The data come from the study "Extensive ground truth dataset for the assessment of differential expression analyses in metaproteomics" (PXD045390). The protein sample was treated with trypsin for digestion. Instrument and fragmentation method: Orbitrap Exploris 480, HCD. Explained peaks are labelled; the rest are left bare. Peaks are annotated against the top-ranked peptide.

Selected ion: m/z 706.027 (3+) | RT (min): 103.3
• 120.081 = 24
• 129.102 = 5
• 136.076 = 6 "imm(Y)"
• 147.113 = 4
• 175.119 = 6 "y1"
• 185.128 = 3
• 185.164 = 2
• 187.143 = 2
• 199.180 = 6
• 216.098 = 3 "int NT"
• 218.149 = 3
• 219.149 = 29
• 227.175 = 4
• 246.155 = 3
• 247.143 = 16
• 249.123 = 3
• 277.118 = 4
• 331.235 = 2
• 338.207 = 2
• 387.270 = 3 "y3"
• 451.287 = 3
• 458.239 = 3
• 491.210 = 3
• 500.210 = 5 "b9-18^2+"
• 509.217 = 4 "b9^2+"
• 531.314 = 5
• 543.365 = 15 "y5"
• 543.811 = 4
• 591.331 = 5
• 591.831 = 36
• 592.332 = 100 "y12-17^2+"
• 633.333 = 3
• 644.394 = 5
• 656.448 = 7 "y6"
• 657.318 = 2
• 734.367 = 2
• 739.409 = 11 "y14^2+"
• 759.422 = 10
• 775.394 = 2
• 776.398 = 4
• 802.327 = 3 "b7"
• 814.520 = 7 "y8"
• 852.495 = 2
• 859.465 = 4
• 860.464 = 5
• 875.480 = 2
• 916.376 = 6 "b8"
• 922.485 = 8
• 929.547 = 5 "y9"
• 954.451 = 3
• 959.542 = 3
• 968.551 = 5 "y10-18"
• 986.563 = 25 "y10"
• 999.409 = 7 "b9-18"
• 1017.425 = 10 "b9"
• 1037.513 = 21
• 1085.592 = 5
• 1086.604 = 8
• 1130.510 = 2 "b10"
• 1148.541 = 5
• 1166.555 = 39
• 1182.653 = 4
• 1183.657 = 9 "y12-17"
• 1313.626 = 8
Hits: {"DLHGESYNTLGDGTLGVVLR": 0.99}
Modified residues: none | Molecular formula: C91H146N26O32 | Cleavages seen: 11 of 19 | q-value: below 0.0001
Apparently also in the isolation window: VFEDYDLAELAK (2+), giving 147.113 (y1), 218.149 (y2), 247.143 (b2), 331.235 (y3), 491.210 (b4), 531.314 (y5), 644.394 (y6), 759.422 (y7), 922.485 (y8), 1037.513 (y9), 1166.555 (y10), 1313.626 (y11)